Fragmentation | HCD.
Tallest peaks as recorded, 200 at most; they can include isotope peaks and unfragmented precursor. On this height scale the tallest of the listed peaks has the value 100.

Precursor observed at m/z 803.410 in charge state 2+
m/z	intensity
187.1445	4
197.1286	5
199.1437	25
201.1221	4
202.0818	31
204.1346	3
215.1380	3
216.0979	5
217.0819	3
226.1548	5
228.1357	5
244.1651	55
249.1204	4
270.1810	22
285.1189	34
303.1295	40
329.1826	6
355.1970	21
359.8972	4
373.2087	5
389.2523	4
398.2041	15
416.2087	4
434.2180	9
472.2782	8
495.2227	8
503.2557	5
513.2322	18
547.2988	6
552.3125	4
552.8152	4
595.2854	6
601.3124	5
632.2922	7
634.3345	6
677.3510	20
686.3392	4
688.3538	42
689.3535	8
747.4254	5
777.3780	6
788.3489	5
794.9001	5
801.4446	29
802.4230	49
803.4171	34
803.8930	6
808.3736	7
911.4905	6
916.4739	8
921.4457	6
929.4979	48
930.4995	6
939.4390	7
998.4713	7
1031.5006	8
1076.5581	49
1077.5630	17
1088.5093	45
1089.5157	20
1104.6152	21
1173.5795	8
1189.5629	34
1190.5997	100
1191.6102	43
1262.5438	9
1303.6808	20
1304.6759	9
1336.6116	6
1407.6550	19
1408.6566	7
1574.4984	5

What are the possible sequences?
SNTLNFQISEVEPK
Match confidence: 99%

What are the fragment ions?
y2+ +PK at 244.1651, y3+ +E at 373.2087, y4+ +V at 472.2782, y5+ +E at 601.3124, y6+ +S at 688.3538, y7+ +I at 801.4446, y8+ +Q at 929.4979, y9+ +F at 1076.5581, y10+ +N at 1190.5997, y11+ +L at 1303.6808, b2+ +SN at 202.0818, b3+ +T at 303.1295, b4+ +L at 416.2087, y2-H2O+ at 226.1548, y3-H2O+ at 355.1970, y8-H2O+ at 911.4905, y10-NH3+ at 1173.5795, b3-H2O+ at 285.1189, b4-H2O+ at 398.2041, b5-NH3+ at 513.2322, b7-NH3+ at 788.3489, parent-NH3++ at 794.9001, TL-CO internal at 187.1445, TL-H2O internal at 197.1286, IS internal at 201.1221, TL internal at 215.1380, NT internal at 216.0979, SE internal at 217.0819, LN internal at 228.1357, NTL internal at 329.1826, y6+ 13C at 689.3535, y8+ 13C at 930.4995, y9+ 13C at 1077.5630, y10+ 13C at 1191.6102, y11+ 13C at 1304.6759

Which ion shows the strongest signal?
m/z 1190.5997: y10+, the last 10 residues (NFQISEVEPK), charge 1+.

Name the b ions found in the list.
b2, b3 and b4.

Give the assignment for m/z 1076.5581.
Ion: y9+. m/z: 1076.5581. Corresponds to the last 9 residues (FQISEVEPK), charge 1+.

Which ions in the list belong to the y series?
y2, y3, y4, y5, y6, y7, y8, y9, y10 and y11.